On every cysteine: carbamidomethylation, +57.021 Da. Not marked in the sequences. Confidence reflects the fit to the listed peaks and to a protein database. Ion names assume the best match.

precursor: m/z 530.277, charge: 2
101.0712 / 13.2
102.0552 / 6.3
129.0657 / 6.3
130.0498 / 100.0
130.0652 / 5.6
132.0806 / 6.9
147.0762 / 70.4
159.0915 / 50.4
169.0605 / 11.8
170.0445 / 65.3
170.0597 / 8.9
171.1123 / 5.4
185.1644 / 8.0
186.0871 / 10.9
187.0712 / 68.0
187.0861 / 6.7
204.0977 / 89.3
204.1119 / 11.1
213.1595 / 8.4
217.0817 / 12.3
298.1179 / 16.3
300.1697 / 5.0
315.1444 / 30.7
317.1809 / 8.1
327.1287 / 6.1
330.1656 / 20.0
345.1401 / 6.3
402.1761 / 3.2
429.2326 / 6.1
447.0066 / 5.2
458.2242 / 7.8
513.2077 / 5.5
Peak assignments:
Q immonium: 101.0712
E immonium: 102.0552
y1-H2O+: 129.0657
y1-NH3+: 130.0498
y1+: 147.0762
W immonium: 159.0915
internal IG: 171.1123
internal IV-CO: 185.1644
y2-H2O+: 186.0871
y2-NH3+: 187.0712
y2+: 204.0977
internal IV: 213.1595
internal SE: 217.0817
b2-NH3+: 298.1179
b2+: 315.1444
y3+: 317.1809
internal QSE-H2O: 327.1287
internal SEI: 330.1656
internal QSE: 345.1401
b3+: 402.1761
internal SEIV: 429.2326
internal QSEI: 458.2242
b4-H2O+: 513.2077
Match: WQSEIVIGQ [confident]
Mods: none | Theoretical neutral mass: 1058.5397 Da | Share of listed intensity explained: 82% | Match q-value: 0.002 | Measured neutral mass: 1058.539 Da | Residues the ladder does not order: W1-Q2, E4-V6

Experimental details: Taxonomy: Mus musculus. Sample details: strain: CD1; material: plasma; extract: heparin-bound fraction; health: normal pancreas. The digest was prepared with trypsin. For these measurements the instrument was Q Exactive.